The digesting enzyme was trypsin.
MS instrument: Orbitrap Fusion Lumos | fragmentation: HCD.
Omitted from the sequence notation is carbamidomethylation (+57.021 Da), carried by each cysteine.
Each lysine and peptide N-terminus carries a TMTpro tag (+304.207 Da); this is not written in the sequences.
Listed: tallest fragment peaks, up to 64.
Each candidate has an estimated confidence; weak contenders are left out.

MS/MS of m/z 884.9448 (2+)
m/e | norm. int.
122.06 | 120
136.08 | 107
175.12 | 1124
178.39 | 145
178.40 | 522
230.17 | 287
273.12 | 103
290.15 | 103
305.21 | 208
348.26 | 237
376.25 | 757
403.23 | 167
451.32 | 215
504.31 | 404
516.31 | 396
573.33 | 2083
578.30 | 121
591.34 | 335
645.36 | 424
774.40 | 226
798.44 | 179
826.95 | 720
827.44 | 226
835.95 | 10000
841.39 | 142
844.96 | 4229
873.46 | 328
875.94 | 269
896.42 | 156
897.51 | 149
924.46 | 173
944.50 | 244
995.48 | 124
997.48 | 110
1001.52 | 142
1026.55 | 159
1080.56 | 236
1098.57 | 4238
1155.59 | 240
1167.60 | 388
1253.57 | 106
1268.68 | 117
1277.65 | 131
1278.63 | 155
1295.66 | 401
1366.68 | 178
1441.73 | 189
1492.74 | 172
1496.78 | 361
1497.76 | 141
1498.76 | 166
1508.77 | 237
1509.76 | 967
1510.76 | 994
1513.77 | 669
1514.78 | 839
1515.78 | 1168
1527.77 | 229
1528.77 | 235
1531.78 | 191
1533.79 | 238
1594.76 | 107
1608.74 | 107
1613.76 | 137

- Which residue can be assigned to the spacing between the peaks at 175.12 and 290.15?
  A difference of 115.03 is observed; it matches aspartate (D), residue mass 115.03.

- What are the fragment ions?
  175.12 = y1, 273.12 = y2-NH3, 290.15 = y2, 305.21 = cleaved tag, 348.26 = a1, 376.25 = b1, 403.23 = y3, 504.31 = b2, 516.31 = y4, 573.33 = b3-H3PO4, 645.36 = y5, 774.40 = y6, 798.44 = b6-H3PO4, 835.95 = precursor-H3PO4++, 873.46 = y7, 875.94 = precursor-H2O++, 896.42 = b6, 897.51 = b7-H3PO4, 944.50 = y8, 995.48 = b7, 1001.52 = y9, 1026.55 = b8-H3PO4, 1080.56 = y10-H2O, 1098.57 = y10, 1155.59 = b9-H3PO4, 1167.60 = y11-H3PO4, 1253.57 = b9, 1268.68 = b10-H3PO4, 1295.66 = y12-H3PO4, 1496.78 = b12-H3PO4, 1594.76 = b12

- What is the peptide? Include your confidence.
  AQS[+79.9663]PGAVEEILDR
Confidence in the match: 0.99

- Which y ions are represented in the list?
  y1, y2, y3, y4, y5, y6, y7, y8, y9 and y10.